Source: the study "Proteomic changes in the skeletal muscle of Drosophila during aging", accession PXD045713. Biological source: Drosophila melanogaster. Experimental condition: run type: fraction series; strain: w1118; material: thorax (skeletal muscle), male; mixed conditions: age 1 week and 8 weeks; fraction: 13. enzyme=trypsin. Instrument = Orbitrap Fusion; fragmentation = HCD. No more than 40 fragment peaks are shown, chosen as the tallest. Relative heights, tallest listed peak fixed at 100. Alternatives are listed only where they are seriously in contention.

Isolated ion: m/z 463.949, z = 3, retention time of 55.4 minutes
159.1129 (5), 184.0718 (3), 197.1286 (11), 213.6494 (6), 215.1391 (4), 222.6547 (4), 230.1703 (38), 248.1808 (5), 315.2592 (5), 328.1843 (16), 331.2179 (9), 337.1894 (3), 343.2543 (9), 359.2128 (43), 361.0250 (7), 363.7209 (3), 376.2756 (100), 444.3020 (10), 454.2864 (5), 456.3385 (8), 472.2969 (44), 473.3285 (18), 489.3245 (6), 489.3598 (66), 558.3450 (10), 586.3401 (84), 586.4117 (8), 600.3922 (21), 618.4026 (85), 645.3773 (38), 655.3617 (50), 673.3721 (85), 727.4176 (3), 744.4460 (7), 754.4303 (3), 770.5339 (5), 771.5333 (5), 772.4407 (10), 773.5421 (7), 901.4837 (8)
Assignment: [TMT6plex]-EINSVELK[TMT6plex] (confident)
Formula: C56[13C]8H110N12[15N]2O19 | Calculated mass: 1388.8281 Da | Matched intensity: 84% | Backbone bonds with an ion: 7 of 7 | Protein: Protein bangles and beads (bnb, P29746) | Residues: 94-101 | Species: Drosophila melanogaster | Observed mass: 1388.825 Da | Stretches of unproven order: none
What each peak is: 376.2756: y(1); 489.3598: y(2); 618.4026: y(3); 359.2128: b(1); 472.2969: b(2); 586.3401: b(3); 673.3721: b(4); 772.4407: b(5); 901.4837: b(6); 600.3922: y(3)-H2O; 454.2864: b(2)-H2O; 655.3617: b(4)-H2O; 754.4303: b(5)-H2O; 331.2179: a(1); 444.3020: a(2); 558.3450: a(3); 645.3773: a(4); 744.4460: a(5); 230.1703: whole tag